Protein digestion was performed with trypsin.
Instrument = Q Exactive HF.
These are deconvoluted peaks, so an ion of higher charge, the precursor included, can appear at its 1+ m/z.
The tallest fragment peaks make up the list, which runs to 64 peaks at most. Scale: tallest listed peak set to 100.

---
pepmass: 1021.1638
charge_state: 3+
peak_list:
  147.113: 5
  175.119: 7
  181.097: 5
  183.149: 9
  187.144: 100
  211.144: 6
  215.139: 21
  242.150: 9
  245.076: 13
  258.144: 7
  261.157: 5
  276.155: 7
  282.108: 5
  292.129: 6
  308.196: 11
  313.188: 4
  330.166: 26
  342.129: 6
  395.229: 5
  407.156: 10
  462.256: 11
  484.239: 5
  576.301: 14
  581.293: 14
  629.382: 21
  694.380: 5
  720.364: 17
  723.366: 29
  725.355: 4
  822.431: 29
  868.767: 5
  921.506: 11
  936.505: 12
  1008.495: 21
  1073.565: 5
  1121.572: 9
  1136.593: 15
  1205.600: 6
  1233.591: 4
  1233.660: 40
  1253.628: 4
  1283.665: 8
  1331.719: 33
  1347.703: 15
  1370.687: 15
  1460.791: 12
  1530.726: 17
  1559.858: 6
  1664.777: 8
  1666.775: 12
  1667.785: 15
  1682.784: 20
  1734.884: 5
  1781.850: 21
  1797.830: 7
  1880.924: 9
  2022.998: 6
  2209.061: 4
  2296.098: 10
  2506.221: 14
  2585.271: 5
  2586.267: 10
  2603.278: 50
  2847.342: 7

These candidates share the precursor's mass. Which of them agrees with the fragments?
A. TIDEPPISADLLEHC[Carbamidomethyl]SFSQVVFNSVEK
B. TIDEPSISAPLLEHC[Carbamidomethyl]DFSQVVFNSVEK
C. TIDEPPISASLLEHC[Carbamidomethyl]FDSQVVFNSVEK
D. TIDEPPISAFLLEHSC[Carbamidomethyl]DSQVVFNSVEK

A, TIDEPPISADLLEHC[Carbamidomethyl]SFSQVVFNSVEK. A count of matched b and y ions gives 21 for A, 15 for B, 16 for C and 16 for D.

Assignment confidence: almost certain
Peak annotations: 147.113 (y1+), 276.155 (y2+), 462.256 (y4+), 576.301 (y5+), 723.366 (y6+), 822.431 (y7+), 921.506 (y8+), 1136.593 (y10+), 1283.665 (y11+), 1370.687 (y12+), 1530.726 (y13+), 1667.785 (y14+), 2022.998 (y17+), 2209.061 (y19+), 2296.098 (y20+), 2506.221 (y22+), 1253.628 (y22++), 2603.278 (y23+), 2847.342 (y25+), 215.139 (b2+), 330.166 (b3+), 258.144 (y2-H2O+), 2585.271 (y23-H2O+), 2586.267 (y23-NH3+), 187.144 (a2+), 183.149 (internal PI-CO), 211.144 (internal PI), 245.076 (internal DE), 308.196 (internal PPI), 342.129 (internal DEP), 395.229 (internal PPIS), 484.239 (internal PISAD), 581.293 (internal PPISAD)